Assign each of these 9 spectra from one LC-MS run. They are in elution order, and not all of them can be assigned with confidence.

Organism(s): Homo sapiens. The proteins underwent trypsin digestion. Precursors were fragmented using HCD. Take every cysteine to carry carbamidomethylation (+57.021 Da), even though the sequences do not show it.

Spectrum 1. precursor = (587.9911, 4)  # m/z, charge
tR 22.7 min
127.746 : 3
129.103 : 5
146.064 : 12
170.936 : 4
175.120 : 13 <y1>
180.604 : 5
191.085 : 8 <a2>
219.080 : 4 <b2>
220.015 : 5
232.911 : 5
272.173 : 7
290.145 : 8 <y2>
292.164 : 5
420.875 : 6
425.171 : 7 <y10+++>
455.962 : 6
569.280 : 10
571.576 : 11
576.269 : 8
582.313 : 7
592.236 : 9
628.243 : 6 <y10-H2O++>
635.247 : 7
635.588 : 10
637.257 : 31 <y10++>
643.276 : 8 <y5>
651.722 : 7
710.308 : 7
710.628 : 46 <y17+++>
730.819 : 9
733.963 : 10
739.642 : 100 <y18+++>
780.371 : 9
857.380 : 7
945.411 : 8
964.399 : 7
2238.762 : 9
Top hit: MSNLENDRDERDDDSHEDR selected as M+1 (uncertain, 55%); or MSN[Deamidated]LENDRDERDDDSHEDR (outside chance, 20%); or MSNLEN[Deamidated]DRDERDDDSHEDR (outside chance, 15%)
Measured neutral mass: 2347.935 Da (M+1 peak)

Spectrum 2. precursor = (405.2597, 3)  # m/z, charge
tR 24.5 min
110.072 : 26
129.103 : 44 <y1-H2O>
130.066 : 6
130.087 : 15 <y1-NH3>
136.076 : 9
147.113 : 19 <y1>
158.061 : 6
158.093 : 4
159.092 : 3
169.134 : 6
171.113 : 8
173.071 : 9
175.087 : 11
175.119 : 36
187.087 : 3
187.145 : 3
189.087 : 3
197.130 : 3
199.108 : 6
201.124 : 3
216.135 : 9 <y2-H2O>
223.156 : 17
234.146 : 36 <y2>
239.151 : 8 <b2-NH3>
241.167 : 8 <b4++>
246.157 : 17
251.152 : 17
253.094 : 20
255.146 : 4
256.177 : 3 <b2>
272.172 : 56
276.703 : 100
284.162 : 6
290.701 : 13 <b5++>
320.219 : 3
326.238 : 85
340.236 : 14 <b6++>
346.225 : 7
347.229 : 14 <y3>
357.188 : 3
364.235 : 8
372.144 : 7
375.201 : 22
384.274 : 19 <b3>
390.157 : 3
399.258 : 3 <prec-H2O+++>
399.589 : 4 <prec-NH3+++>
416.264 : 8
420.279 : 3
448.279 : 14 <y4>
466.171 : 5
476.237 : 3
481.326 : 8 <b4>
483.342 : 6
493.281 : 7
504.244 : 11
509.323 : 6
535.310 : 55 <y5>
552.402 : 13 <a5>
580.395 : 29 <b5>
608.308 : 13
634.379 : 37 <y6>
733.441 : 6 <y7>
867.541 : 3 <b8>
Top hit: VRKPVVSTISK (secure, 99%)
Modified residues: none
Elemental formula: C54H100N16O15
Backbone bonds with an ion: 9 of 10
Measured neutral mass: 1212.757 Da

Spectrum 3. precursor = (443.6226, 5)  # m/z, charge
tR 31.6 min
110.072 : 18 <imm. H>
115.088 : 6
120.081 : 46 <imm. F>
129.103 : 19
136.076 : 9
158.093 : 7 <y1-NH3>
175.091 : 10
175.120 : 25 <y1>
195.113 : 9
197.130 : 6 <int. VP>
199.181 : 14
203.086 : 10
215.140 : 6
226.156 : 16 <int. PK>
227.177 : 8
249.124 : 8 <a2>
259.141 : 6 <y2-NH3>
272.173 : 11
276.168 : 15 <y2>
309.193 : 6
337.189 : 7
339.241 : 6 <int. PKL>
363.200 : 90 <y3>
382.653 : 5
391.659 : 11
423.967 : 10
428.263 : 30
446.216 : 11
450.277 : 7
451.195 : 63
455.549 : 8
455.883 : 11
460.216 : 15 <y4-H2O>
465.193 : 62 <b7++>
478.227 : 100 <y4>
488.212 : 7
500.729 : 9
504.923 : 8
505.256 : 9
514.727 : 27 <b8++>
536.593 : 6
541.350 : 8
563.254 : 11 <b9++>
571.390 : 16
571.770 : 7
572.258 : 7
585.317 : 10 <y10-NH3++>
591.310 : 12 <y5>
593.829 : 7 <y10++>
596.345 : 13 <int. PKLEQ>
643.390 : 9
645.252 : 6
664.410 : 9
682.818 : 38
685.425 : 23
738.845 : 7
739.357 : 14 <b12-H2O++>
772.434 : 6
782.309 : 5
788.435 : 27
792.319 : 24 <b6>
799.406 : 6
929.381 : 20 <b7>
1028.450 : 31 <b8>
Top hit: FEDREDHVPKLEQIN[Deamidated]STR (secure, 99%)
Modified residues: deamidation on N15
Elemental formula: C94H148N28O34
Backbone bonds with an ion: 9 of 17
Measured neutral mass: 2213.077 Da

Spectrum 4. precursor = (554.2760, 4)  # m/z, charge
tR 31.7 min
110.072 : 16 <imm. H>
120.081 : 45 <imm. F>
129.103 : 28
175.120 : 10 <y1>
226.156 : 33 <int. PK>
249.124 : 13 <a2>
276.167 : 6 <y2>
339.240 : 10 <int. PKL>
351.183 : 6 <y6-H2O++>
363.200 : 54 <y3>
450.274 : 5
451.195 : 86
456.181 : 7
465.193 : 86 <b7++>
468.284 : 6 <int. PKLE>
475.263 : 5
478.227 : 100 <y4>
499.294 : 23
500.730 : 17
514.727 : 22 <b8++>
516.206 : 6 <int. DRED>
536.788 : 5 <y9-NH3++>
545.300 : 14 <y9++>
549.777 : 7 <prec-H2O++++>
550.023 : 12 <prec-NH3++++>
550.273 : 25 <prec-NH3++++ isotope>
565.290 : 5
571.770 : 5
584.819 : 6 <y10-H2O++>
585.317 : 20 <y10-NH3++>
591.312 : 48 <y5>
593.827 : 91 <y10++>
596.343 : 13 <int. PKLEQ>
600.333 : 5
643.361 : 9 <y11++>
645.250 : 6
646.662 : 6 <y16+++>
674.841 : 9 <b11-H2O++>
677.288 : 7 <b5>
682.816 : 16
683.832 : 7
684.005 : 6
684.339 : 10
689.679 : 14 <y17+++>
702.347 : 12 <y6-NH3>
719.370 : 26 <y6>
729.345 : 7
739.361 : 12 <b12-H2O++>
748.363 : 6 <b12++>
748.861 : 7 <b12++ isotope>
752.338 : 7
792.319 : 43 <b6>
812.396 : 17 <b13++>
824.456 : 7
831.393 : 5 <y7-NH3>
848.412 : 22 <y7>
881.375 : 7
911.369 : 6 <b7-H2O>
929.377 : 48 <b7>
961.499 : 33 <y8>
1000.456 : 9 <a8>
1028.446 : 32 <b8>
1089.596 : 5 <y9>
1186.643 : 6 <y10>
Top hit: FEDREDHVPKLEQIN[Deamidated]STR (secure, 99%)
Modified residues: deamidation on N15
Elemental formula: C94H148N28O34
Backbone bonds with an ion: 15 of 17
Measured neutral mass: 2213.075 Da

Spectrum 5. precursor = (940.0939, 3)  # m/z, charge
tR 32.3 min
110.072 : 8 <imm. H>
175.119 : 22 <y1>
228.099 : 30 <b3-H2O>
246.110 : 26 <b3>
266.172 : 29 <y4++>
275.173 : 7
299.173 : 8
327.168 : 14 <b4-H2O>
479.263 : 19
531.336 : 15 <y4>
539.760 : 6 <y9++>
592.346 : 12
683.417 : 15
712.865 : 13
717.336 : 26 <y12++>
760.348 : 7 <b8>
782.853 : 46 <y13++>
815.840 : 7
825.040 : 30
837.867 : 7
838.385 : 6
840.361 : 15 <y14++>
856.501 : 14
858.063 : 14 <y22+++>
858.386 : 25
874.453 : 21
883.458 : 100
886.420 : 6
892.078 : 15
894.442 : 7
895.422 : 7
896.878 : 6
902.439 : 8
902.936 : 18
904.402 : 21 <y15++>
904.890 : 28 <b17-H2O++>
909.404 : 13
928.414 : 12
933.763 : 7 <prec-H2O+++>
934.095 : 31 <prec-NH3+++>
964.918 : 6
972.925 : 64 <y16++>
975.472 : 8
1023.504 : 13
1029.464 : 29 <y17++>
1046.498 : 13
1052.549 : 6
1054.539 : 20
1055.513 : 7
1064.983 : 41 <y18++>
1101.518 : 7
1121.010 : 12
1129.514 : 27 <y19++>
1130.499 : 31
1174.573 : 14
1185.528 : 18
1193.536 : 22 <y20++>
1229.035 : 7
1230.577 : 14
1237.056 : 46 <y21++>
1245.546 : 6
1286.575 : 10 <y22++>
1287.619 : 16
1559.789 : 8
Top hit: SGTVSQEALHQDMPEESSEEDSLRR selected as M+1 (probable, 90%)
Modified residues: none
Elemental formula: C112H181N35O48S
Backbone bonds with an ion: 14 of 24
Measured neutral mass: 2817.260 Da (M+1 peak)

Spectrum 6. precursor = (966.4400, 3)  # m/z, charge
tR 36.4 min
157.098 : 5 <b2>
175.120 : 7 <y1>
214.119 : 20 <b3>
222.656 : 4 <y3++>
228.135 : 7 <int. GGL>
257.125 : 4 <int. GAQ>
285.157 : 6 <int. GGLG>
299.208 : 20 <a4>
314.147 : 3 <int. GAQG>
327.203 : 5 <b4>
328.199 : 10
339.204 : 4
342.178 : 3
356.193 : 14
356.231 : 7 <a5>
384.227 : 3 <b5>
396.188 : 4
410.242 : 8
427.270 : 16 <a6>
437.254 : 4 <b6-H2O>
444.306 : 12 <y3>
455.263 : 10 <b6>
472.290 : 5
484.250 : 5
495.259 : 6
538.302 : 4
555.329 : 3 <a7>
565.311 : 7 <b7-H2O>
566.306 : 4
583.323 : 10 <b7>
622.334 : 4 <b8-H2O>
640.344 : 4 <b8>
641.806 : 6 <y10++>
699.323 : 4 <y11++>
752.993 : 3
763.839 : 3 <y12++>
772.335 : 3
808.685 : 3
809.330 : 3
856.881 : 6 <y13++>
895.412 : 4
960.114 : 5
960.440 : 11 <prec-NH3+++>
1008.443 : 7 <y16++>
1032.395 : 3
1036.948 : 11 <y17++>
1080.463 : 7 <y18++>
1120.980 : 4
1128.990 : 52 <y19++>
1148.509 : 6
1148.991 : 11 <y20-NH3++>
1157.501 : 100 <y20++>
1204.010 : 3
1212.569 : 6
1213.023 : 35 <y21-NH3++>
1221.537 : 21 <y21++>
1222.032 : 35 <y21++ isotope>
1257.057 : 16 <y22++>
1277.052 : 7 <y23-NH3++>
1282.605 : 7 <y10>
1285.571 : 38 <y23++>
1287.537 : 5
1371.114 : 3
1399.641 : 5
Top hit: VGGLGAQGPSGSSEWEDEQSEYSDIRR selected as M+1 (probable, 90%)
Modified residues: none
Elemental formula: C120H182N36O48
Backbone bonds with an ion: 16 of 26
Measured neutral mass: 2896.298 Da (M+1 peak)

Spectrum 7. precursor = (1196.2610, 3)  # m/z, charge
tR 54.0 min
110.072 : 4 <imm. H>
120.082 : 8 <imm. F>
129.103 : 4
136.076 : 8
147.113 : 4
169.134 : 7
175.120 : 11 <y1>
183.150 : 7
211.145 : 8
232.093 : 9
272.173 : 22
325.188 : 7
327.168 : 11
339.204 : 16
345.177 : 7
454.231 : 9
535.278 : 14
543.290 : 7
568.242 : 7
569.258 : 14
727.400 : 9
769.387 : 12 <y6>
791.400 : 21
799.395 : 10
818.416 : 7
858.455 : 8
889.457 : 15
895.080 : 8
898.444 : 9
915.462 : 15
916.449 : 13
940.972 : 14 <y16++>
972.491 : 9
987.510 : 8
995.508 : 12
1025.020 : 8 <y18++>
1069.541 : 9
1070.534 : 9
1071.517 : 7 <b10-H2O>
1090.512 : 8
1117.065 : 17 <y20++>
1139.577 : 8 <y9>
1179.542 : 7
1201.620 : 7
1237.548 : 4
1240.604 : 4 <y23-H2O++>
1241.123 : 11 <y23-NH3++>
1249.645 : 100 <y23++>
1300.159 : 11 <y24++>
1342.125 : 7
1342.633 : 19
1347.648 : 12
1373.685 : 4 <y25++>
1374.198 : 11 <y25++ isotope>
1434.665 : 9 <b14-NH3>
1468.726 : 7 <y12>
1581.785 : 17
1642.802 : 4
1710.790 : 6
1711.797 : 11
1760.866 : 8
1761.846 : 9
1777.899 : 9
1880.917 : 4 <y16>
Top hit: TAPLN[Deamidated]EDVFTPPAPSPAPSLDTDIQELSEQIHR (uncertain, 50%); or TAPLNEDVFTPPAPSPAPSLDTDIQELSEQIHR selected as M+1 (uncertain, 40%)
The 1 Da shift has two readings: isotope or deamidation.
Measured neutral mass: 3585.761 Da

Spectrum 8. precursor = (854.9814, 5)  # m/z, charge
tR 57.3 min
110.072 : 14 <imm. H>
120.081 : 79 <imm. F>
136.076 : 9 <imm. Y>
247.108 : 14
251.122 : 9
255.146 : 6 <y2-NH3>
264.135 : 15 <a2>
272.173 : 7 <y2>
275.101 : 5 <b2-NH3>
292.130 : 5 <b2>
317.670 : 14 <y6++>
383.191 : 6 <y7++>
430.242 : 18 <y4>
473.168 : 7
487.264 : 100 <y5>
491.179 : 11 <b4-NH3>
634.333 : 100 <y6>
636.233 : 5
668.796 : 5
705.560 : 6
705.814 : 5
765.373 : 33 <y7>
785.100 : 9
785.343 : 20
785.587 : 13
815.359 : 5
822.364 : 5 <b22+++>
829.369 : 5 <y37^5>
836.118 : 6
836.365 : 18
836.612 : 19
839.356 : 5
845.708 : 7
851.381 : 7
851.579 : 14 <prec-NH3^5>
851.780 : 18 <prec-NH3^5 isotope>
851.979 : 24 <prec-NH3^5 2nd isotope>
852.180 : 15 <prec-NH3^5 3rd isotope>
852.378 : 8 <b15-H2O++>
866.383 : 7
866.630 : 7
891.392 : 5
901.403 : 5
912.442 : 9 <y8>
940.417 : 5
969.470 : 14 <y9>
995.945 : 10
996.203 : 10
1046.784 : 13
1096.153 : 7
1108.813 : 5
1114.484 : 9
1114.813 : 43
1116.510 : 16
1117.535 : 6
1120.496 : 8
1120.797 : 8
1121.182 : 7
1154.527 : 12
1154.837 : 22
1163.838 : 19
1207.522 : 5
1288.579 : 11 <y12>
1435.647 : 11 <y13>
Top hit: QYDTYGEEGLKDGHQSSHGDIFSHFFGDFGFMFGGTPR (probable, 90%)
Modified residues: none
Elemental formula: C193H260N50O60S
Backbone bonds with an ion: 12 of 37
Measured neutral mass: 4269.871 Da

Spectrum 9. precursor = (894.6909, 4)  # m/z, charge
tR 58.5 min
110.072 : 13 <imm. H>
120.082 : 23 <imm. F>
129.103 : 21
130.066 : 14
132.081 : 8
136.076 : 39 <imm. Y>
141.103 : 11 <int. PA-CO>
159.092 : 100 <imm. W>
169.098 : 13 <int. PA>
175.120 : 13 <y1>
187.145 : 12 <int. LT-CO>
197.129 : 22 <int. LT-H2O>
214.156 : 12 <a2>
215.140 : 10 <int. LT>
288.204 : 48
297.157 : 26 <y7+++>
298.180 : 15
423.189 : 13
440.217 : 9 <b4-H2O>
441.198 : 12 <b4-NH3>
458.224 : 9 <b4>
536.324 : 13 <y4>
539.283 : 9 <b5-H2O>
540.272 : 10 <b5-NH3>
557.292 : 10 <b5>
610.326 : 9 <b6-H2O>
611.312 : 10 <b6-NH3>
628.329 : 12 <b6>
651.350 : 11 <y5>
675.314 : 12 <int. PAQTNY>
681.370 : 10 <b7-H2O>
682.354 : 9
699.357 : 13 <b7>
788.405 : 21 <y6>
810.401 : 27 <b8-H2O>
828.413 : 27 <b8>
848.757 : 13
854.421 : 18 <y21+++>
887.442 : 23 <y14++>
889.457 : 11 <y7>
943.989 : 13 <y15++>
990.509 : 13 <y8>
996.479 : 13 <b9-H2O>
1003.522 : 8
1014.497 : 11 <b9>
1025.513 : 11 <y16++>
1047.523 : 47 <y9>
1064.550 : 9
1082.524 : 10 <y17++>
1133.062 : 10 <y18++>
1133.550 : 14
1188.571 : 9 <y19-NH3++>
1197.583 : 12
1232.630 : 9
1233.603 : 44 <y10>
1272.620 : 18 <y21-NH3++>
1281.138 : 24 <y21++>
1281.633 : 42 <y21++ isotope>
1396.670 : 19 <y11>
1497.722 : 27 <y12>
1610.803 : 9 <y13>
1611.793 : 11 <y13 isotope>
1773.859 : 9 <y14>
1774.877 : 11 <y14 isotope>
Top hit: QIDTVAAEWPAQTNYLYLTYWGTTHDLTFR selected as M+1 (probable, 85%); or another sequence or form (outside chance, 15%)
Modified residues: none
Elemental formula: C166H236N40O49
Backbone bonds with an ion: 22 of 29
Measured neutral mass: 3574.734 Da (M+1 peak)